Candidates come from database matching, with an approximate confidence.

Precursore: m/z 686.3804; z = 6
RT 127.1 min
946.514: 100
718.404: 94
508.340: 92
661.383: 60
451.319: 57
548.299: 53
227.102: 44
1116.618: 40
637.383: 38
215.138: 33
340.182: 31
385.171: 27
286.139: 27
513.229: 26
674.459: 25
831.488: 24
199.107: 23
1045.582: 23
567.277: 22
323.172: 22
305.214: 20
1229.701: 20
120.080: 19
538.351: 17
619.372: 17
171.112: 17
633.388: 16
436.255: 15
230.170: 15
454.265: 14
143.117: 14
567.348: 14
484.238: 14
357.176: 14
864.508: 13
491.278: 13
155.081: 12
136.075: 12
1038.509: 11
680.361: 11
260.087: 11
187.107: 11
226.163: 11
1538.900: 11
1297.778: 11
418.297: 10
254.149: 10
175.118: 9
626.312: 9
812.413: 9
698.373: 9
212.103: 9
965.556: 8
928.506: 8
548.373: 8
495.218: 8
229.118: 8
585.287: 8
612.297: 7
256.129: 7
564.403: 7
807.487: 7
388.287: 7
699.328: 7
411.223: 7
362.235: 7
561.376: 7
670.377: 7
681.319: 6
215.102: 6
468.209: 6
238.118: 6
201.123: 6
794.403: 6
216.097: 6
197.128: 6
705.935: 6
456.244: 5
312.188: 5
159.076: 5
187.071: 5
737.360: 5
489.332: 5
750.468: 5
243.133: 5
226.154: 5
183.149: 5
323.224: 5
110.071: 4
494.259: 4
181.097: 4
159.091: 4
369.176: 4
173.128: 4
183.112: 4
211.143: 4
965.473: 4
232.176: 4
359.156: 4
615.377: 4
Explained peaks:
451.319: y1
226.163: y1^2
508.340: y2
637.383: y3
750.468: y4
807.487: y5
864.508: y6
965.556: y7
362.235: b1
491.278: b2
548.299: b3
661.383: b4
718.404: b5
831.488: b6
946.514: b7
1045.582: b8
1116.618: b9
1229.701: b10
619.372: y3-H2O
928.506: b7-H2O
633.388: a4
143.117: internal GI-CO
155.081: internal PG
159.076: internal TG
171.112: internal GI
173.128: internal VT-CO
181.097: internal PT-H2O
183.112: internal VT-H2O
183.149: internal LP-CO
187.071: internal EG
187.107: internal VS
197.128: internal TL-H2O
199.107: internal PT
201.123: internal VT
211.143: internal LP
215.102: internal DV
215.138: internal TL
216.097: internal TGG
227.102: internal PE
229.118: internal LD
238.118: internal PTG-H2O
243.133: internal EI
254.149: internal PGV
256.129: internal PTG
260.087: internal SGD
286.139: internal GLD
312.188: internal LPT
357.176: internal EGIG
359.156: internal VSGD
385.171: internal PTGE
411.223: internal PEIA
484.238: internal PTGEV
513.229: internal PGVSGD
585.287: internal PTGEVT
305.214: intact tag
Top hit: (+304.21)-GEGIGLDVALPTGEVTLPGVSGDVSLPEIATGGLEGK(+304.21)
Posterior probability: 0.90
Calculated monoisotopic mass: 4112.2390 Da
Precursor error: -0.1 ppm
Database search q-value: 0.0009
Protein: AHNAK nucleoprotein (Ahnak, E9Q616)
Position in protein: 452-488
Residues whose order the peaks leave open: P11-A30

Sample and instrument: Organism(s): Mus musculus. The proteins were cleaved with trypsin. Acquired on Orbitrap Fusion Lumos.